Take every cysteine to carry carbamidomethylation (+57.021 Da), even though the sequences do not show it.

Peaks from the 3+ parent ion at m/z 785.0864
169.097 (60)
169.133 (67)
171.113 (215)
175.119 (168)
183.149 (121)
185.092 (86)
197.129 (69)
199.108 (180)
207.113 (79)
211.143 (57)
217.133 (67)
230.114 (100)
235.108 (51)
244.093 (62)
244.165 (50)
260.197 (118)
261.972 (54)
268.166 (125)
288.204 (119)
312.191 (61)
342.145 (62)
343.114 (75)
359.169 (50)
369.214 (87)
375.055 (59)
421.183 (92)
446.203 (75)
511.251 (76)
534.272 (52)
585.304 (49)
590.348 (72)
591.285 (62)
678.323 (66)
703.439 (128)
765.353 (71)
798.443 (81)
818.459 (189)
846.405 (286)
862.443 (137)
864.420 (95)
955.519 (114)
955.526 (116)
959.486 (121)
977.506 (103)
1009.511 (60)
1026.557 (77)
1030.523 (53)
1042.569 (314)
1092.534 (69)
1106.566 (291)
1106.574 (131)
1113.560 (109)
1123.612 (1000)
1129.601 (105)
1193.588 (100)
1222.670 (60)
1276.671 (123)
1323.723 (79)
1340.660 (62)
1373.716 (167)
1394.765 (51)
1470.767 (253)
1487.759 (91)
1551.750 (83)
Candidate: TPIGSFN(deam)GALATVPAHDLGSSVIK
Conf.: 95%
Chemical formula: C105H169N27O34 | Explained intensity: 54% | Bond coverage: 14 of 23 | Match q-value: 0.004 | Protein's organism: Canis lupus | Observed mass: 2352.237 Da | Residues whose order the peaks leave open: T1-P2, S5-A9, G19-V22, I23-K24
What each peak is: 1123.612 y11+ | 846.405 b9+ | 171.113 a2+ | 818.459 y8+ | 199.108 b2+ | 1106.574 y11-NH3+ | 703.439 y7+ | 268.166 int PIG | 183.149 int PI-CO | 959.486 b10+ | 260.197 y2+ | 955.519 y9+ | 1113.560 b12-H2O+ | 421.183 int PAHD | 369.214 b4+ | 1323.723 y13+ | 207.113 int SF-CO | 1026.557 y10+ | 590.348 y6+ | 197.129 int VP | 169.133 int VP-CO | 591.285 int PAHDLG | 244.093 int N(deam)GA | 312.191 b3+ | 169.097 int PA | 1222.670 y12+ | 211.143 int PI | 1030.523 b11+ | 1394.765 y14+ | 235.108 int SF | 585.304 b6-H2O+

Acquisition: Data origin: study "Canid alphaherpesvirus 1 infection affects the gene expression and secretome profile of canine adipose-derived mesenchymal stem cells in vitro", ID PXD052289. This one is from Canis lupus familiaris. Conditions of this sample: material: secretome (conditioned medium) of adipose-derived mesenchymal stem cells; medium: DMEM low glucose. Enzyme used for proteolysis: trypsin. MS used: Q Exactive Plus.